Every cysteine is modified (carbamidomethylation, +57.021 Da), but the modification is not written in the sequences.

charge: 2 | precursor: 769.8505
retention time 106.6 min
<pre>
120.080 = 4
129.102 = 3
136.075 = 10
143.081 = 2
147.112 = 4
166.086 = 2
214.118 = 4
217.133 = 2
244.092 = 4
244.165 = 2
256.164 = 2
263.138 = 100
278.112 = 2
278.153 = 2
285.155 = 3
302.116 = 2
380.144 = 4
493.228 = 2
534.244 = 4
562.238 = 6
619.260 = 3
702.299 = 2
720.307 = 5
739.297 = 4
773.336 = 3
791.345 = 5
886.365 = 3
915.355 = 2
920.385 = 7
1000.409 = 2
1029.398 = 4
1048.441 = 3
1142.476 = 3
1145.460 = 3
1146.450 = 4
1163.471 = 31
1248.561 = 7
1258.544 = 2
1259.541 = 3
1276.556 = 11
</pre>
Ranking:
- YNFHGTAEQDLPF (prob. 99%)
Chemical formula: C71H95N17O22 | Share of listed intensity explained: 81% | Bond coverage: 10 of 12 | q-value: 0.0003 | Protein's organism: Homo sapiens | Observed mass: 1537.686 Da | Peptide ends: one end was not made by the enzyme | Order not fixed by the main ion series: Y1-N2, F3-H4
Peaks accounted for: 120.08 [F immonium], 136.08 [Y immonium], 166.09 [y1+], 244.09 [int. QD], 263.14 [y2+], 278.11 [b2+], 534.24 [a4+], 562.24 [b4+], 619.26 [b5+], 702.30 [b6-H2O+], 720.31 [b6+], 773.34 [b7-H2O+], 791.35 [b7+], 920.39 [b8+], 1048.44 [b9+], 1145.46 [b10-H2O+], 1146.45 [b10-NH3+], 1163.47 [b10+], 1248.56 [a11+], 1258.54 [b11-H2O+], 1259.54 [b11-H2O+ isotope], 1276.56 [b11+]

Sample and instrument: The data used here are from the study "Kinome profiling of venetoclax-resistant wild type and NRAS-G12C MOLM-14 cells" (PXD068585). Material from Homo sapiens was analysed. For digestion, trypsin was used. Precursors were fragmented using HCD; instrument: Q Exactive HF.